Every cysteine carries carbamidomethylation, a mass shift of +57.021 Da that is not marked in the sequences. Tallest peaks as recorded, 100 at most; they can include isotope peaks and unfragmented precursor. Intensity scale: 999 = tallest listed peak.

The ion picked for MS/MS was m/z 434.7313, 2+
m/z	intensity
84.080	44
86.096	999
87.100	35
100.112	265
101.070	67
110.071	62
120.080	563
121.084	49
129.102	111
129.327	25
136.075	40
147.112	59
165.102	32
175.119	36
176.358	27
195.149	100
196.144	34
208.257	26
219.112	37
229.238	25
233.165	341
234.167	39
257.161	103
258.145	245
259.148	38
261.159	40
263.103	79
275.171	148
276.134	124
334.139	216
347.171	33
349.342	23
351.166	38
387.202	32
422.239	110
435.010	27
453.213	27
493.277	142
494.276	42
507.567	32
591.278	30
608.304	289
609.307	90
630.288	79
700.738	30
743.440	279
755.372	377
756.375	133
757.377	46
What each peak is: 147.112 y1 | 275.171 y2 | 422.239 y3 | 493.277 y4 | 608.304 y5 | 755.372 y6 | 261.159 b2 | 129.102 y1-H2O | 257.161 y2-H2O | 258.145 y2-NH3 | 591.278 y5-NH3 | 233.165 a2 | 219.112 internal AF | 263.103 internal FD | 276.134 internal FQ | 334.139 internal FDA | 347.171 internal AFQ | 84.080 Imm-K-NH3 | 86.096 Imm-L/I | 101.070 Imm-Q | 120.080 Imm-F | 87.100 Imm-L/I iso1 | 121.084 Imm-F iso1 | 234.167 a2 iso1 | 259.148 y2-NH3 iso1 | 494.276 y4 iso1 | 609.307 y5 iso1 | 756.375 y6 iso1 | 757.377 y6 iso2
Proposed peptide: IFDAFQK, probability 99%
Formula: C42H61N9O11; Monoisotopic mass: 867.4491 Da; Explained intensity: 79%; Cleavages seen: 6 of 6; Order taken from the database: none

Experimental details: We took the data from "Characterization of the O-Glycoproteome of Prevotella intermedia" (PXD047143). Sampled organism(s): Prevotella intermedia ATCC 25611 = DSM 20706. Sample conditions: strain: ATCC 25611. The protease used was trypsin. Instrument: Orbitrap Fusion Lumos.